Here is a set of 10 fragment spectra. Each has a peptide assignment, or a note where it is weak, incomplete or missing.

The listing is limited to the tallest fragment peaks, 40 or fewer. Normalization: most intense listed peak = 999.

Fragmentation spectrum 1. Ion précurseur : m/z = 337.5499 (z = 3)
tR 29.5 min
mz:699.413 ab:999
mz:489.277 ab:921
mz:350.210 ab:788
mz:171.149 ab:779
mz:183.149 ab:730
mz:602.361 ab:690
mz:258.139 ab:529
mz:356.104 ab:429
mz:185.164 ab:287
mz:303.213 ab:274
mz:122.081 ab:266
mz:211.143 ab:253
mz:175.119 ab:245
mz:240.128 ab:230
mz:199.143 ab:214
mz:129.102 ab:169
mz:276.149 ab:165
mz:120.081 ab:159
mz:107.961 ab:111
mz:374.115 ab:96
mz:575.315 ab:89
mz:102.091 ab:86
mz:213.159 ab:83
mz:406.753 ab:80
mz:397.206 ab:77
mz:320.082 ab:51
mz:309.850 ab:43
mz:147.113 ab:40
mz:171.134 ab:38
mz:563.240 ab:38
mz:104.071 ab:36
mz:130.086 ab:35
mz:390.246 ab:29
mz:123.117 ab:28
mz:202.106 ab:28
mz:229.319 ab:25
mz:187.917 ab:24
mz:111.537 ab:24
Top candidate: VVLPIGEKR
Est. probability: 99%
Other candidates: nothing close
PTMs: none
From protein: Inner membrane protein YaaH (VC_0770, Q9KTW0)
Residues: 178-186
Measured neutral mass: 1009.628 Da
Ion assignments:
mz:699.413 ab:999 [y_6]
mz:489.277 ab:921 [y_4]
mz:350.210 ab:788 [y_6(2+)]
mz:171.149 ab:779 [a_2]
mz:183.149 ab:730 [int LP-28]
mz:602.361 ab:690 [y_5]
mz:258.139 ab:529 [none]
mz:356.104 ab:429 [none]
mz:185.164 ab:287 [int VL-28]
mz:303.213 ab:274 [y_2]
mz:122.081 ab:266 [none]
mz:211.143 ab:253 [int LP]
mz:175.119 ab:245 [y_1]
mz:240.128 ab:230 [none]
mz:199.143 ab:214 [b_2]
mz:129.102 ab:169 [none]
mz:276.149 ab:165 [none]
mz:120.081 ab:159 [none]
mz:107.961 ab:111 [none]
mz:374.115 ab:96 [none]
mz:575.315 ab:89 [none]
mz:102.091 ab:86 [none]
mz:213.159 ab:83 [int VL]
mz:406.753 ab:80 [y_7(2+)]
mz:397.206 ab:77 [int PIGE]
mz:320.082 ab:51 [none]
mz:309.850 ab:43 [none]
mz:147.113 ab:40 [none]
mz:171.134 ab:38 [none]
mz:563.240 ab:38 [none]
mz:104.071 ab:36 [none]
mz:130.086 ab:35 [none]
mz:390.246 ab:29 [none]
mz:123.117 ab:28 [none]
mz:202.106 ab:28 [none]
mz:229.319 ab:25 [none]
mz:187.917 ab:24 [none]
mz:111.537 ab:24 [none]

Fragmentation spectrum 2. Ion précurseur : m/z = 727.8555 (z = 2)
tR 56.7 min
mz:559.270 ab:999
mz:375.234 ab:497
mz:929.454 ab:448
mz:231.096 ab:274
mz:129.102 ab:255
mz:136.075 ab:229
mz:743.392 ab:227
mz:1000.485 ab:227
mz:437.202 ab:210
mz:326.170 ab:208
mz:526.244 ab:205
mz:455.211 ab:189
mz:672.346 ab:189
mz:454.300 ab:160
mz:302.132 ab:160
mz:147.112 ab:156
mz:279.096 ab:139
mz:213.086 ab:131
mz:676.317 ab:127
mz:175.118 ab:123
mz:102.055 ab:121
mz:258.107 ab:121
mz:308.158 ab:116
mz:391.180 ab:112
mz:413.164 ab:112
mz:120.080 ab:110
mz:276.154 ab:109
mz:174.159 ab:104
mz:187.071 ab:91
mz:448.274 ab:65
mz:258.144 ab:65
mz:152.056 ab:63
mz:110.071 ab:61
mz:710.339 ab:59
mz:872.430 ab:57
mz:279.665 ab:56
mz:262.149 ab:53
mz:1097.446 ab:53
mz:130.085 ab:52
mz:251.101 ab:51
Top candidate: (-17.03)-QITEAGEALPADEK
Est. probability: 99%
Other candidates: nothing close
PTMs: cyclisation to pyroglutamate on the N-terminus
From protein: Chaperone protein DnaK (dnaK, O34241)
Residues: 548-561
Measured neutral mass: 1453.696 Da
Ion assignments:
mz:559.270 ab:999 [y_5]
mz:375.234 ab:497 [none]
mz:929.454 ab:448 [y_9]
mz:231.096 ab:274 [int TE]
mz:129.102 ab:255 [y_1-18]
mz:136.075 ab:229 [none]
mz:743.392 ab:227 [y_7]
mz:1000.485 ab:227 [y_10]
mz:437.202 ab:210 [b_4-18]
mz:326.170 ab:208 [b_3]
mz:526.244 ab:205 [b_5]
mz:455.211 ab:189 [b_4]
mz:672.346 ab:189 [y_6]
mz:454.300 ab:160 [none]
mz:302.132 ab:160 [int TEA]
mz:147.112 ab:156 [y_1]
mz:279.096 ab:139 [none]
mz:213.086 ab:131 [int TE-18]
mz:676.317 ab:127 [none]
mz:175.118 ab:123 [none]
mz:102.055 ab:121 [Imm-E]
mz:258.107 ab:121 [int EAG]
mz:308.158 ab:116 [b_3-18]
mz:391.180 ab:112 [y_3]
mz:413.164 ab:112 [int PADE]
mz:120.080 ab:110 [none]
mz:276.154 ab:109 [y_2]
mz:174.159 ab:104 [none]
mz:187.071 ab:91 [int GE]
mz:448.274 ab:65 [none]
mz:258.144 ab:65 [y_2-18]
mz:152.056 ab:63 [none]
mz:110.071 ab:61 [none]
mz:710.339 ab:59 [none]
mz:872.430 ab:57 [y_8]
mz:279.665 ab:56 [none]
mz:262.149 ab:53 [none]
mz:1097.446 ab:53 [none]
mz:130.085 ab:52 [y_1-17]
mz:251.101 ab:51 [none]

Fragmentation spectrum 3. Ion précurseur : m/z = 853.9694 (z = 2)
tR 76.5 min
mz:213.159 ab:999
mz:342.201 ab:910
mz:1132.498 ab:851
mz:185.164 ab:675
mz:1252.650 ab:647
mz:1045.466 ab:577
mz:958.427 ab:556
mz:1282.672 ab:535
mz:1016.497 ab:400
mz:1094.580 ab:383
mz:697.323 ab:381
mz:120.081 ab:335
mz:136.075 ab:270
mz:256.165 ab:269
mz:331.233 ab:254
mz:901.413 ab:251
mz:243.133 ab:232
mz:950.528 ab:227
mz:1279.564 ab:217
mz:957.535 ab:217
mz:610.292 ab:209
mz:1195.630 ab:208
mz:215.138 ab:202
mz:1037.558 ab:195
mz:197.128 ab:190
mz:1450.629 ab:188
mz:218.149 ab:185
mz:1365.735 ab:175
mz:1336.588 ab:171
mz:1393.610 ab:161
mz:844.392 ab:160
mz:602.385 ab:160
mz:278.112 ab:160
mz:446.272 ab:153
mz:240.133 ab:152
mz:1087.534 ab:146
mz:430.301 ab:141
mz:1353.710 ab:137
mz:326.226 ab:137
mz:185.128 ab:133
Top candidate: VLEIGTGSGYQTAVLAK
Est. probability: 99%
Other candidates: nothing close
PTMs: none
From protein: Protein-L-isoaspartate O-methyltransferase (pcm, Q9KUI8)
Residues: 79-95
Measured neutral mass: 1705.924 Da
Ion assignments:
mz:213.159 ab:999 [b_2]
mz:342.201 ab:910 [b_3]
mz:1132.498 ab:851 [none]
mz:185.164 ab:675 [a_2]
mz:1252.650 ab:647 [y_13]
mz:1045.466 ab:577 [none]
mz:958.427 ab:556 [none]
mz:1282.672 ab:535 [none]
mz:1016.497 ab:400 [none]
mz:1094.580 ab:383 [y_11]
mz:697.323 ab:381 [none]
mz:120.081 ab:335 [none]
mz:136.075 ab:270 [Imm-Y]
mz:256.165 ab:269 [none]
mz:331.233 ab:254 [y_3]
mz:901.413 ab:251 [none]
mz:243.133 ab:232 [int LE]
mz:950.528 ab:227 [y_9]
mz:1279.564 ab:217 [none]
mz:957.535 ab:217 [none]
mz:610.292 ab:209 [none]
mz:1195.630 ab:208 [y_12]
mz:215.138 ab:202 [int LE-28]
mz:1037.558 ab:195 [y_10]
mz:197.128 ab:190 [none]
mz:1450.629 ab:188 [none]
mz:218.149 ab:185 [y_2]
mz:1365.735 ab:175 [y_14]
mz:1336.588 ab:171 [none]
mz:1393.610 ab:161 [none]
mz:844.392 ab:160 [none]
mz:602.385 ab:160 [y_6]
mz:278.112 ab:160 [none]
mz:446.272 ab:153 [none]
mz:240.133 ab:152 [none]
mz:1087.534 ab:146 [b_11-18]
mz:430.301 ab:141 [y_4]
mz:1353.710 ab:137 [none]
mz:326.226 ab:137 [none]
mz:185.128 ab:133 [int LA]

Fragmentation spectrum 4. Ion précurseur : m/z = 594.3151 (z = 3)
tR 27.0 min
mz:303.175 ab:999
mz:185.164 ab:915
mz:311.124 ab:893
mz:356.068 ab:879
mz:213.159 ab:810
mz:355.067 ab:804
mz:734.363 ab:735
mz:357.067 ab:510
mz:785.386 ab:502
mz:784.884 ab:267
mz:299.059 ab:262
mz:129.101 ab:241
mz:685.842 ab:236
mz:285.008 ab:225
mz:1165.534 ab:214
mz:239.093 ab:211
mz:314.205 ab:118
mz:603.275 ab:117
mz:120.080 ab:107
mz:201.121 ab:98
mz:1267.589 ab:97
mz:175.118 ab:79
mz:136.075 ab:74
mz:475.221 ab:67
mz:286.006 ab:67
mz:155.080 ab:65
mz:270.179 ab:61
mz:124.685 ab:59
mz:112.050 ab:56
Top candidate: LVTPGIRPAGSEQGDQR
Est. probability: 90%
Other candidates: nothing close
PTMs: none
From protein: Orotidine 5'-phosphate decarboxylase (pyrF, Q9KQT7)
Residues: 175-191
Measured neutral mass: 1779.923 Da
Ion assignments:
mz:303.175 ab:999 [y_2]
mz:185.164 ab:915 [a_2]
mz:311.124 ab:893 [none]
mz:356.068 ab:879 [none]
mz:213.159 ab:810 [b_2]
mz:355.067 ab:804 [none]
mz:734.363 ab:735 [y_14(2+)]
mz:357.067 ab:510 [none]
mz:785.386 ab:502 [y_15(2+) M+1]
mz:784.884 ab:267 [y_15(2+)]
mz:299.059 ab:262 [none]
mz:129.101 ab:241 [none]
mz:685.842 ab:236 [y_13(2+)]
mz:285.008 ab:225 [none]
mz:1165.534 ab:214 [none]
mz:239.093 ab:211 [none]
mz:314.205 ab:118 [b_3]
mz:603.275 ab:117 [y_5]
mz:120.080 ab:107 [none]
mz:201.121 ab:98 [int VT]
mz:1267.589 ab:97 [none]
mz:175.118 ab:79 [y_1]
mz:136.075 ab:74 [none]
mz:475.221 ab:67 [y_4]
mz:286.006 ab:67 [none]
mz:155.080 ab:65 [int PG]
mz:270.179 ab:61 [none]
mz:124.685 ab:59 [none]
mz:112.050 ab:56 [none]

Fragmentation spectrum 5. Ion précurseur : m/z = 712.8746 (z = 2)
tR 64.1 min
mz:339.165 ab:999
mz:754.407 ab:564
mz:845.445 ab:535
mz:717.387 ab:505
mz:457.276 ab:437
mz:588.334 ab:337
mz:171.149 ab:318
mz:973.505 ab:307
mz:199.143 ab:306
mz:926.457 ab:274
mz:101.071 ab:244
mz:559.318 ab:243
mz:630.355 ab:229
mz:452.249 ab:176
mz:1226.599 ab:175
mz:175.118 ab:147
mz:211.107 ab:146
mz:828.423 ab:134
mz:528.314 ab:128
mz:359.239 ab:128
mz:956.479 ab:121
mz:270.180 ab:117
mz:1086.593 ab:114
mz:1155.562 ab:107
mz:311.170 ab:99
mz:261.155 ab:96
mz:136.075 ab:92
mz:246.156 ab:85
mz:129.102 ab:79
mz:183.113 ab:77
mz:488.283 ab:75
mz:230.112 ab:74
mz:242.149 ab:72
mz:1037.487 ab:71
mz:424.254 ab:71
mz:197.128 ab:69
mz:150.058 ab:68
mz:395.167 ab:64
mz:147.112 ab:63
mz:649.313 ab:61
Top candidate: VVATQGDPEAPVNK
Est. probability: 99%
Other candidates: nothing close
PTMs: none
From protein: Periplasmic nitrate reductase (napA, Q9KLR4)
Residues: 66-79
Measured neutral mass: 1423.735 Da
Ion assignments:
mz:339.165 ab:999 [none]
mz:754.407 ab:564 [y_7]
mz:845.445 ab:535 [none]
mz:717.387 ab:505 [none]
mz:457.276 ab:437 [y_4]
mz:588.334 ab:337 [none]
mz:171.149 ab:318 [a_2]
mz:973.505 ab:307 [none]
mz:199.143 ab:306 [b_2]
mz:926.457 ab:274 [y_9]
mz:101.071 ab:244 [Imm-Q]
mz:559.318 ab:243 [none]
mz:630.355 ab:229 [none]
mz:452.249 ab:176 [none]
mz:1226.599 ab:175 [y_12]
mz:175.118 ab:147 [none]
mz:211.107 ab:146 [none]
mz:828.423 ab:134 [none]
mz:528.314 ab:128 [y_5]
mz:359.239 ab:128 [none]
mz:956.479 ab:121 [none]
mz:270.180 ab:117 [b_3]
mz:1086.593 ab:114 [none]
mz:1155.562 ab:107 [y_11]
mz:311.170 ab:99 [int PVN]
mz:261.155 ab:96 [y_2]
mz:136.075 ab:92 [none]
mz:246.156 ab:85 [none]
mz:129.102 ab:79 [y_1-18]
mz:183.113 ab:77 [none]
mz:488.283 ab:75 [none]
mz:230.112 ab:74 [none]
mz:242.149 ab:72 [none]
mz:1037.487 ab:71 [y_10-17]
mz:424.254 ab:71 [none]
mz:197.128 ab:69 [none]
mz:150.058 ab:68 [none]
mz:395.167 ab:64 [none]
mz:147.112 ab:63 [y_1]
mz:649.313 ab:61 [none]

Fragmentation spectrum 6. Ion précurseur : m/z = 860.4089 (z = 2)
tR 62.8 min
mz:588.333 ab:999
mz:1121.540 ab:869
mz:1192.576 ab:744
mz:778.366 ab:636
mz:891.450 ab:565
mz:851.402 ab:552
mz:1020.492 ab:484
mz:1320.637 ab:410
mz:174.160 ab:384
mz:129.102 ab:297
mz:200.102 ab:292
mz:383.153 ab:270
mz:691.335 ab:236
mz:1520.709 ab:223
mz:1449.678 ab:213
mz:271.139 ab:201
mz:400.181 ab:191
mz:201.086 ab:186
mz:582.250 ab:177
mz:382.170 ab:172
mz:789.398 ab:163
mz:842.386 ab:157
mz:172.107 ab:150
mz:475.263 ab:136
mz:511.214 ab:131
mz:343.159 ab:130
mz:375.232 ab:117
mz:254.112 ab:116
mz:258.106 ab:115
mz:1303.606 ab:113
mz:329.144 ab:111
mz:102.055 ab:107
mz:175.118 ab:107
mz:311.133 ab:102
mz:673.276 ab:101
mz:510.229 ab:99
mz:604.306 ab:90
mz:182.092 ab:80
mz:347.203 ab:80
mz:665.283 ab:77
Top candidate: QAAEQATELSSEQATR
Est. probability: 99%
Other candidates: nothing close
PTMs: none
From protein: PTS system fructose-specific EIIB'BC component (fruA, Q9KM72)
Residues: 97-112
Measured neutral mass: 1718.803 Da
Ion assignments:
mz:588.333 ab:999 [none]
mz:1121.540 ab:869 [y_10]
mz:1192.576 ab:744 [y_11]
mz:778.366 ab:636 [y_7]
mz:891.450 ab:565 [y_8]
mz:851.402 ab:552 [precursor-18(2+)]
mz:1020.492 ab:484 [y_9]
mz:1320.637 ab:410 [y_12]
mz:174.160 ab:384 [none]
mz:129.102 ab:297 [none]
mz:200.102 ab:292 [b_2]
mz:383.153 ab:270 [b_4-17]
mz:691.335 ab:236 [y_6]
mz:1520.709 ab:223 [y_14]
mz:1449.678 ab:213 [y_13]
mz:271.139 ab:201 [b_3]
mz:400.181 ab:191 [b_4]
mz:201.086 ab:186 [int AE]
mz:582.250 ab:177 [b_6-17]
mz:382.170 ab:172 [b_4-18]
mz:789.398 ab:163 [none]
mz:842.386 ab:157 [none]
mz:172.107 ab:150 [a_2]
mz:475.263 ab:136 [y_4]
mz:511.214 ab:131 [b_5-17]
mz:343.159 ab:130 [none]
mz:375.232 ab:117 [none]
mz:254.112 ab:116 [b_3-17]
mz:258.106 ab:115 [int EQ]
mz:1303.606 ab:113 [y_12-17]
mz:329.144 ab:111 [int AEQ]
mz:102.055 ab:107 [Imm-E]
mz:175.118 ab:107 [y_1]
mz:311.133 ab:102 [int AEQ-18]
mz:673.276 ab:101 [none]
mz:510.229 ab:99 [b_5-18]
mz:604.306 ab:90 [y_5]
mz:182.092 ab:80 [b_2-18]
mz:347.203 ab:80 [y_3]
mz:665.283 ab:77 [none]

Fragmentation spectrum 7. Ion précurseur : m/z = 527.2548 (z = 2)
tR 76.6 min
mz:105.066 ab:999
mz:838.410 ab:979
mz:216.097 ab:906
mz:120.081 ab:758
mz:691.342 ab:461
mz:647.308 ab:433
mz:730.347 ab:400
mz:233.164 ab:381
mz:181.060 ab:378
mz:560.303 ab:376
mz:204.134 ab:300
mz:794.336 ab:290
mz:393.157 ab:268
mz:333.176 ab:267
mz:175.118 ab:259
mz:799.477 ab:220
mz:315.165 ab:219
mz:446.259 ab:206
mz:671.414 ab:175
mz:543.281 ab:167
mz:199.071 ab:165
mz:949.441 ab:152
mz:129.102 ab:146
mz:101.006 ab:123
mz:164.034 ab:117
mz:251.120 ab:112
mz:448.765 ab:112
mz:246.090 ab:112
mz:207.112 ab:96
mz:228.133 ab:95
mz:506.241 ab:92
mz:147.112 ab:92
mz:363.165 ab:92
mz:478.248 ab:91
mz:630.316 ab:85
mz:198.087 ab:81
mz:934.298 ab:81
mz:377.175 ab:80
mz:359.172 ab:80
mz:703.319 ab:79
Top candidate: SQFMNLEGK
Est. probability: 99%
Other candidates: nothing close
PTMs: none
From protein: 3-oxoacyl-[acyl-carrier-protein] reductase (fabG, A0A0H3AMW3)
Residues: 2-10
Measured neutral mass: 1052.495 Da
Ion assignments:
mz:105.066 ab:999 [none]
mz:838.410 ab:979 [y_7]
mz:216.097 ab:906 [b_2]
mz:120.081 ab:758 [Imm-F]
mz:691.342 ab:461 [y_6]
mz:647.308 ab:433 [none]
mz:730.347 ab:400 [none]
mz:233.164 ab:381 [none]
mz:181.060 ab:378 [none]
mz:560.303 ab:376 [y_5]
mz:204.134 ab:300 [y_2]
mz:794.336 ab:290 [none]
mz:393.157 ab:268 [int FMN]
mz:333.176 ab:267 [y_3]
mz:175.118 ab:259 [none]
mz:799.477 ab:220 [none]
mz:315.165 ab:219 [y_3-18]
mz:446.259 ab:206 [y_4]
mz:671.414 ab:175 [none]
mz:543.281 ab:167 [y_5-17]
mz:199.071 ab:165 [b_2-17]
mz:949.441 ab:152 [y_8-17]
mz:129.102 ab:146 [y_1-18]
mz:101.006 ab:123 [none]
mz:164.034 ab:117 [none]
mz:251.120 ab:112 [none]
mz:448.765 ab:112 [none]
mz:246.090 ab:112 [int MN]
mz:207.112 ab:96 [none]
mz:228.133 ab:95 [int NL]
mz:506.241 ab:92 [int FMNL]
mz:147.112 ab:92 [y_1]
mz:363.165 ab:92 [b_3]
mz:478.248 ab:91 [none]
mz:630.316 ab:85 [none]
mz:198.087 ab:81 [b_2-18]
mz:934.298 ab:81 [none]
mz:377.175 ab:80 [none]
mz:359.172 ab:80 [int MNL]
mz:703.319 ab:79 [b_6-18]

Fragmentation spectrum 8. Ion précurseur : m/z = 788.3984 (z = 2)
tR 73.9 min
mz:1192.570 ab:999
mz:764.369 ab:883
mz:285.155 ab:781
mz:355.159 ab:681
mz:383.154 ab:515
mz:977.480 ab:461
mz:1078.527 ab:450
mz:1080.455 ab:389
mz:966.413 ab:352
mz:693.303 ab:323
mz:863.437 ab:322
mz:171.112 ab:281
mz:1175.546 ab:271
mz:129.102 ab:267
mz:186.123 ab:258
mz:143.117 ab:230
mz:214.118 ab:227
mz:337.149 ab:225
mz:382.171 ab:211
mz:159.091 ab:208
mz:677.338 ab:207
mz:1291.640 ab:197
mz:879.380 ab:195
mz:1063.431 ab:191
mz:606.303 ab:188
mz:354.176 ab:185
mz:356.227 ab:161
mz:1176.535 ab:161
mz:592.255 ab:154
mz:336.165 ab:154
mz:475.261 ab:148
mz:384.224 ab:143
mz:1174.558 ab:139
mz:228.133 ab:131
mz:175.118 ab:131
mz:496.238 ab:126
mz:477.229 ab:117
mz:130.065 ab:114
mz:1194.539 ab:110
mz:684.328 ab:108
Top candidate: AVNVNTNVSAMTAQR
Est. probability: 99%
Other candidates: nothing close
PTMs: none
From protein: Flagellin C (flaC, P0C6C5)
Residues: 2-16
Measured neutral mass: 1574.782 Da
Ion assignments:
mz:1192.570 ab:999 [y_11]
mz:764.369 ab:883 [y_7]
mz:285.155 ab:781 [b_3]
mz:355.159 ab:681 [none]
mz:383.154 ab:515 [none]
mz:977.480 ab:461 [y_9]
mz:1078.527 ab:450 [y_10]
mz:1080.455 ab:389 [none]
mz:966.413 ab:352 [none]
mz:693.303 ab:323 [none]
mz:863.437 ab:322 [y_8]
mz:171.112 ab:281 [b_2]
mz:1175.546 ab:271 [y_11-17]
mz:129.102 ab:267 [none]
mz:186.123 ab:258 [int VN-28]
mz:143.117 ab:230 [a_2]
mz:214.118 ab:227 [int VN]
mz:337.149 ab:225 [none]
mz:382.171 ab:211 [none]
mz:159.091 ab:208 [none]
mz:677.338 ab:207 [y_6]
mz:1291.640 ab:197 [y_12]
mz:879.380 ab:195 [none]
mz:1063.431 ab:191 [none]
mz:606.303 ab:188 [y_5]
mz:354.176 ab:185 [none]
mz:356.227 ab:161 [a_4]
mz:1176.535 ab:161 [none]
mz:592.255 ab:154 [none]
mz:336.165 ab:154 [none]
mz:475.261 ab:148 [y_4]
mz:384.224 ab:143 [b_4]
mz:1174.558 ab:139 [y_11-18]
mz:228.133 ab:131 [none]
mz:175.118 ab:131 [y_1]
mz:496.238 ab:126 [none]
mz:477.229 ab:117 [none]
mz:130.065 ab:114 [none]
mz:1194.539 ab:110 [none]
mz:684.328 ab:108 [none]

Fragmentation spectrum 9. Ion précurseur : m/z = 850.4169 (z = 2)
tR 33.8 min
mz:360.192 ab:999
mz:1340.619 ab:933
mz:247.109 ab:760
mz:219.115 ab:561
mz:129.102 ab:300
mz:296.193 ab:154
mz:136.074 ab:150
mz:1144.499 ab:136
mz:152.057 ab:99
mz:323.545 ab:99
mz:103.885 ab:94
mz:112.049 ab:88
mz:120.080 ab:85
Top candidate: M(+15.99)VIPVGEDEQYLYK
Est. probability: 60%
Other candidates: nothing close
Measured neutral mass: 1698.819 Da
Ion assignments:
mz:360.192 ab:999 [b_3]
mz:1340.619 ab:933 [y_11]
mz:247.109 ab:760 [b_2]
mz:219.115 ab:561 [a_2]
mz:129.102 ab:300 [y_1-18]
mz:296.193 ab:154 [none]
mz:136.074 ab:150 [Imm-Y]
mz:1144.499 ab:136 [y_9]
mz:152.057 ab:99 [none]
mz:323.545 ab:99 [none]
mz:103.885 ab:94 [none]
mz:112.049 ab:88 [none]
mz:120.080 ab:85 [none]

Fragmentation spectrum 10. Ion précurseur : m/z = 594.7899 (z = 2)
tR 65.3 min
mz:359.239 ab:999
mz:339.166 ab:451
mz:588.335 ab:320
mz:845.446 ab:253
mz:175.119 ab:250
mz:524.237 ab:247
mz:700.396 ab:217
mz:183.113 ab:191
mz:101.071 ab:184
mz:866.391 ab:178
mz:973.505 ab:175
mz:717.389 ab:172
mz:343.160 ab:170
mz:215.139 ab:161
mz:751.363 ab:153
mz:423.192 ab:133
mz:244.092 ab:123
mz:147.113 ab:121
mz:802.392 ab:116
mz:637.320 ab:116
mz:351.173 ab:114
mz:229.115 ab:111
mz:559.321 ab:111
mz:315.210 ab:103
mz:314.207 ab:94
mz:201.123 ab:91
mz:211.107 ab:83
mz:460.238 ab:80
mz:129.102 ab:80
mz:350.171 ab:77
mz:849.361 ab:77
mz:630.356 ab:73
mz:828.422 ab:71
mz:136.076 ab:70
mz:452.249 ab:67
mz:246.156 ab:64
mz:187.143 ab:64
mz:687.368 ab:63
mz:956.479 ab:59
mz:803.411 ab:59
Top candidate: MDQNPQSQLK
Est. probability: 60%
Other candidates: nothing close
Measured neutral mass: 1187.565 Da
Ion assignments:
mz:359.239 ab:999 [none]
mz:339.166 ab:451 [none]
mz:588.335 ab:320 [none]
mz:845.446 ab:253 [none]
mz:175.119 ab:250 [none]
mz:524.237 ab:247 [none]
mz:700.396 ab:217 [y_6]
mz:183.113 ab:191 [none]
mz:101.071 ab:184 [Imm-Q]
mz:866.391 ab:178 [none]
mz:973.505 ab:175 [none]
mz:717.389 ab:172 [none]
mz:343.160 ab:170 [none]
mz:215.139 ab:161 [none]
mz:751.363 ab:153 [none]
mz:423.192 ab:133 [none]
mz:244.092 ab:123 [none]
mz:147.113 ab:121 [y_1]
mz:802.392 ab:116 [none]
mz:637.320 ab:116 [none]
mz:351.173 ab:114 [none]
mz:229.115 ab:111 [none]
mz:559.321 ab:111 [none]
mz:315.210 ab:103 [none]
mz:314.207 ab:94 [none]
mz:201.123 ab:91 [none]
mz:211.107 ab:83 [none]
mz:460.238 ab:80 [none]
mz:129.102 ab:80 [y_1-18]
mz:350.171 ab:77 [none]
mz:849.361 ab:77 [none]
mz:630.356 ab:73 [none]
mz:828.422 ab:71 [none]
mz:136.076 ab:70 [none]
mz:452.249 ab:67 [none]
mz:246.156 ab:64 [none]
mz:187.143 ab:64 [none]
mz:687.368 ab:63 [none]
mz:956.479 ab:59 [none]
mz:803.411 ab:59 [none]

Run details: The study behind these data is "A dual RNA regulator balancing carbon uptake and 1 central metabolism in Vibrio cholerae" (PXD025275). The material is from Vibrio cholerae O1 biovar El Tor str. N16961. Recorded for this sample: material: cell lysate immunoprecipitate; genotype: wild type with SPA-tagged vcdP over-expression plasmid; treatment: anti-FLAG pull-down; medium: LB; time: mid-log phase. Proteins were digested with trypsin. Instrument: Q Exactive Plus, HCD.